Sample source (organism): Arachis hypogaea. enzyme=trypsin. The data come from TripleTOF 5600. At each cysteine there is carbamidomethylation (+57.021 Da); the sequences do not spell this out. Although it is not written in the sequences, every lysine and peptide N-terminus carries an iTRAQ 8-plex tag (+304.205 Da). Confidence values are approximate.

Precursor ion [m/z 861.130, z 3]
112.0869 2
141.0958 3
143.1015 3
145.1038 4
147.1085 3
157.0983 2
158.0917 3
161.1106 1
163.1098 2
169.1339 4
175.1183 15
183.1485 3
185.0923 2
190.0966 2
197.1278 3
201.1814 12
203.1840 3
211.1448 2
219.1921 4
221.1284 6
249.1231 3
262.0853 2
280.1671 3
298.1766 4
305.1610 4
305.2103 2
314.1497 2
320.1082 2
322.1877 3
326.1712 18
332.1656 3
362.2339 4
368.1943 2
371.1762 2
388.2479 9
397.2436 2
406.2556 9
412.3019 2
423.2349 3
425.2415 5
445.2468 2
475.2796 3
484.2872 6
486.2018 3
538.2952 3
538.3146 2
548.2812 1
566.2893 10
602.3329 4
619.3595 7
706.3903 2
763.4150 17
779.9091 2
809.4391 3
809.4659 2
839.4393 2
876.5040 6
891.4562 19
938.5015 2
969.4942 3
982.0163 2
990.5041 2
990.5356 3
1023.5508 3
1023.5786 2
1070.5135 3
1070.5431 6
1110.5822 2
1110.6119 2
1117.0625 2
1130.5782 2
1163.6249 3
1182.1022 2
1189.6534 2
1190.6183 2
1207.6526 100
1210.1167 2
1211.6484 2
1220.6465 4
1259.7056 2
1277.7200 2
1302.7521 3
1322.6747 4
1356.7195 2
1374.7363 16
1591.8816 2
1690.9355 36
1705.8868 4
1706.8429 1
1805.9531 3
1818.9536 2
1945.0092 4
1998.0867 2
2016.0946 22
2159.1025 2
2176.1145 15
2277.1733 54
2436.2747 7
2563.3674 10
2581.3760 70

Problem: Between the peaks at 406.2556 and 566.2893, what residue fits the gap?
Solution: The residue matching the gap of 160.0337 is cysteine (C) with carbamidomethylation, residue mass 160.0306.

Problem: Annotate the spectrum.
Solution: 112.09 -> immonium R-NH3, 157.10 -> PS-CO internal, 158.09 -> y1-NH3, 169.13 -> PV-CO internal, 175.12 -> y1, 183.15 -> PL-CO internal, 185.09 -> PS internal, 197.13 -> PV internal, 211.14 -> PL internal, 221.13 -> TF-CO internal, 249.12 -> TF internal, 280.17 -> PVT-H2O internal, 298.18 -> PVT internal, 305.16 -> y2-NH3, 305.21 -> cleaved tag, 322.19 -> y2, 326.17 -> PLD internal, 371.18 -> CPL internal, 406.26 -> b1, 423.23 -> y3, 425.24 -> PLDV internal, 445.25 -> PSFI internal, 484.29 -> DVIR internal, 486.20 -> CPLD internal, 538.30 -> a2, 548.28 -> b2-H2O, 566.29 -> b2, 602.33 -> y5-NH3, 619.36 -> y5, 706.39 -> y6, 763.42 -> y7, 779.91 -> b11++, 876.50 -> y8, 891.46 -> b5, 938.50 -> b14++, 982.02 -> b15++, 990.54 -> b6, 1023.55 -> y9, 1110.58 -> y10, 1189.65 -> y11-H2O, 1190.62 -> y11-NH3, 1207.65 -> y11, 1259.71 -> b8, 1322.67 -> y12, 1356.72 -> b9-H2O, 1374.74 -> b9, 1591.88 -> y14, 1690.94 -> y15, 1705.89 -> b12, 1805.95 -> y16, 1818.95 -> b13, 1945.01 -> b15-H2O, 1998.09 -> y18-H2O, 2016.09 -> y18, 2159.10 -> y19-NH3, 2176.11 -> y19, 2581.38 -> p

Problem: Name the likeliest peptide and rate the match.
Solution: TCPLDVIRDPSFIGSPVTFR, 99%

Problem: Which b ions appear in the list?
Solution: b1, b2, b5, b6, b8, b9, b11, b12, b13, b14 and b15.

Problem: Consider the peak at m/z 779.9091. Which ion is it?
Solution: The ion at m/z 779.9091 is b11++, corresponding to the first 11 residues (TCPLDVIRDPS), charge 2+.